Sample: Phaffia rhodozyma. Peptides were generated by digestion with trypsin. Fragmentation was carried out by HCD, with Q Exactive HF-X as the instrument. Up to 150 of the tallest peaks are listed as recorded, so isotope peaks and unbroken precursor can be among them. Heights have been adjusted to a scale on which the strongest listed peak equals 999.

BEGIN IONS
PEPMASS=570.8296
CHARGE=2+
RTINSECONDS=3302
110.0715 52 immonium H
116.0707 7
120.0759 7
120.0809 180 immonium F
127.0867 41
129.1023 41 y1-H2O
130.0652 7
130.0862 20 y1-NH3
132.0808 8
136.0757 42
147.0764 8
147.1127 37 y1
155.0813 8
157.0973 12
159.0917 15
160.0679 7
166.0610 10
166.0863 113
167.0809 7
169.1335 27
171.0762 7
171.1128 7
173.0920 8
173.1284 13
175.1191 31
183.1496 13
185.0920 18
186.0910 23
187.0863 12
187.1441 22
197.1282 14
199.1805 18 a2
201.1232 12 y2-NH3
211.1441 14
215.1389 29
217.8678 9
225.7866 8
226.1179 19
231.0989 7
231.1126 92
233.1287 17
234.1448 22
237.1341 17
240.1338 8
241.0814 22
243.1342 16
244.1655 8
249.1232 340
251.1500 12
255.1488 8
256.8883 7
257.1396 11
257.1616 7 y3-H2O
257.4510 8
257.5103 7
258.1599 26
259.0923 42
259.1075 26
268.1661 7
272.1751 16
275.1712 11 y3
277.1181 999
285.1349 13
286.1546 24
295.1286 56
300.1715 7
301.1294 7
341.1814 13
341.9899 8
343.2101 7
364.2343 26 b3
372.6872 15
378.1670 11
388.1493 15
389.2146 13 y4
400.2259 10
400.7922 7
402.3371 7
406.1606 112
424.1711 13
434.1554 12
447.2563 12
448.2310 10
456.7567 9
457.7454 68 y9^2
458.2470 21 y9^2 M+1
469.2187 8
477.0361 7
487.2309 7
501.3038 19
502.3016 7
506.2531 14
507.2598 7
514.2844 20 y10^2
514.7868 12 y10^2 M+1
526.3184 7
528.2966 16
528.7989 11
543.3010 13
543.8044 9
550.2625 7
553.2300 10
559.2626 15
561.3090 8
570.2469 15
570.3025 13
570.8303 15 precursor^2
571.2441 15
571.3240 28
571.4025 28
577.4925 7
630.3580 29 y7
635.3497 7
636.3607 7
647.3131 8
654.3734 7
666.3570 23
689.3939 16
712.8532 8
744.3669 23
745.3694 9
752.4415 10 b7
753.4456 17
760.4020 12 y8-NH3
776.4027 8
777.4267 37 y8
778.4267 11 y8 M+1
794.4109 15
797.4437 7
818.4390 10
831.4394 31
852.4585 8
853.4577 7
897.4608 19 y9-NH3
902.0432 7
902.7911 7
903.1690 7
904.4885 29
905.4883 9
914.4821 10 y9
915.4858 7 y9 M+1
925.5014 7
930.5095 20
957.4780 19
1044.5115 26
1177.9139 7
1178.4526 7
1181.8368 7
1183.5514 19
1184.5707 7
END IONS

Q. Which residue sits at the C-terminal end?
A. Residue: lysine (K).

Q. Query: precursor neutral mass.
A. First m/z − 1.00728, then × 2: 1139.645 Da.

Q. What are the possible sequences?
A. LLHFGAINGAK
Estimated confidence: very strong